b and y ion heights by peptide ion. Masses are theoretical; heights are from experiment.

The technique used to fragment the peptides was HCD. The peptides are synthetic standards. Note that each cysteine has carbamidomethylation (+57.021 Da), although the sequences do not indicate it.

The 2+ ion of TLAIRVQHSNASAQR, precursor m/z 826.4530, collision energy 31
175.119|100 <y1>
215.139|20 <b2>
286.176|34 <b3>
303.178|13 <y2>
399.260|10 <b4>
461.247|11 <y4>
532.284|17 <y5>
555.361|30 <b5>
560.815|9 <b10^2>
596.333|33 <b11^2>
627.327|23 <y11^2>
639.849|13 <b12^2>
654.430|12 <b6>
675.368|17 <b13^2>
683.869|20 <y12^2>
733.359|37 <y7>
739.397|36 <b14^2>
775.929|10 <y14^2>
782.488|20 <b7>
870.418|35 <y8>
919.547|13 <b8>
998.476|33 <y9>
1006.579|9 <b9>
1097.545|43 <y10>
1349.728|19 <b13>
1477.787|29 <b14>

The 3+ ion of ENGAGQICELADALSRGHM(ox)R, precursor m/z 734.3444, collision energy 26
175.119|4 <y1>
244.093|8 <b2>
301.114|10 <b3>
472.248|13 <y8^2>
529.762|4 <y9^2>
565.280|9 <y10^2>
621.822|10 <y11^2>
670.315|7 <b7>
686.344|13 <y12^2>
766.359|100 <y13^2>
822.901|85 <y14^2>
886.930|22 <y15^2>
915.441|75 <y16^2>
943.489|4 <y8>
950.959|15 <y17^2>
979.470|41 <y18^2>

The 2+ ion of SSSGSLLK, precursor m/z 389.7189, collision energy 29
147.113|19 <y1>
175.071|34 <b2>
260.197|21 <y2>
302.687|2 <y6^2>
319.125|1 <b4>
373.281|6 <y3>
460.313|7 <y4>
517.334|27 <y5>
604.366|100 <y6>
691.398|25 <y7>

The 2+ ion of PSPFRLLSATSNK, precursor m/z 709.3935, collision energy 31
147.113|31 <y1>
185.092|27 <b2>
261.156|29 <y2>
348.188|26 <y3>
449.235|19 <y4>
520.273|12 <y5>
579.319|4 <b11^2>
585.314|7 <b5>
607.305|25 <y6>
617.351|100 <y11^2>
636.341|11 <b12^2>
660.867|30 <y12^2>
698.398|8 <b6>
720.389|4 <y7>
811.482|32 <b7>
833.473|6 <y8>
969.552|25 <b9>
989.574|4 <y9>
1070.599|24 <b10>
1157.631|20 <b11>
1233.695|24 <y11>
1271.674|21 <b12>
1320.727|7 <y12>

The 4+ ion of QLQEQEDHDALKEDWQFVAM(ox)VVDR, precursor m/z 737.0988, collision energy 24
175.119|9 <y1>
242.150|12 <b2>
244.645|1 <y4^2>
290.146|7 <y2>
318.163|7 <y5^2>
353.681|18 <y6^2>
370.208|3 <b3>
389.214|21 <y3>
403.215|11 <y7^2>
476.750|9 <y8^2>
488.283|20 <y4>
499.251|2 <b4>
540.779|2 <y9^2>
622.615|4 <b15^3>
633.819|3 <y10^2>
635.318|33 <y5>
665.301|7 <b16^3>
691.332|1 <y11^2>
692.339|3 <y17^3>
706.355|100 <y6>
714.324|11 <b17^3>
730.681|2 <y18^3>
747.347|6 <b18^3>
756.352|2 <b6>
771.026|2 <b19^3>
773.695|3 <y19^3>
805.424|31 <y7>
816.381|6 <y20^3>
820.038|2 <b20^3>
840.379|4 <b14^2>
859.396|14 <y21^3>
876.443|2 <y14^2>
902.082|22 <y22^3>
911.961|3 <y15^2>
924.425|4 <b23^3>
933.419|7 <b15^2>
939.776|5 <y23^3>
952.492|24 <y8>
969.475|3 <y16^2>
997.448|4 <b16^2>
1070.982|4 <b17^2>
1080.551|1 <y9>
1120.516|2 <b18^2>
1307.586|2 <b11>

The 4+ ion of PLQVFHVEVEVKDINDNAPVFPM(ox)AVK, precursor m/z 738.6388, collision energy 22
147.113|2 <y1>
211.144|6 <b2>
246.181|1 <y2>
281.157|1 <y5^2>
317.218|1 <y3>
339.203|3 <b3>
354.691|2 <y6^2>
361.703|2 <b6^2>
411.237|3 <b7^2>
438.271|1 <b4>
452.752|100 <y8^2>
475.758|4 <b8^2>
488.270|7 <y9^2>
525.293|3 <b9^2>
545.292|1 <y10^2>
545.303|1 <b14^3>
561.307|10 <y5>
583.317|1 <b15^3>
585.340|1 <b5>
589.814|4 <b10^2>
621.660|4 <b16^3>
639.348|3 <b11^2>
659.674|17 <b17^3>
668.015|1 <y18^3>
683.353|45 <b18^3>
708.375|13 <y6>
711.030|1 <y19^3>
715.704|2 <b19^3>
716.369|3 <y13^2>
722.398|2 <b6>
744.052|1 <y20^3>
748.727|1 <b20^3>
760.909|1 <b13^2>
797.750|1 <b21^3>
807.443|7 <y7>
817.451|1 <b14^2>
821.467|1 <b7>
837.930|1 <y15^2>
874.473|2 <b15^2>
904.496|51 <y8>
914.470|4 <y24^3>
931.986|3 <b16^2>
950.509|2 <b8>
951.985|1 <y17^2>
952.165|1 <y25^3>
975.533|2 <y9>
989.007|6 <b17^2>
1024.526|26 <b18^2>
1049.578|1 <b9>
1066.041|1 <y19^2>
1089.576|1 <y10>
1122.587|1 <b20^2>
1178.620|1 <b10>
1196.121|1 <b21^2>
1277.689|2 <b11>

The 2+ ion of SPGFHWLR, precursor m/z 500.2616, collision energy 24
175.119|13 <y1>
185.092|21 <b2>
242.114|13 <b3>
288.203|7 <y2>
306.174|13 <y4^2>
379.708|9 <y5^2>
389.182|10 <b4>
408.219|61 <y6^2>
456.746|100 <y7^2>
474.282|26 <y3>
526.241|8 <b5>
611.341|43 <y4>
712.320|3 <b6>
758.410|17 <y5>
815.431|49 <y6>
825.404|8 <b7>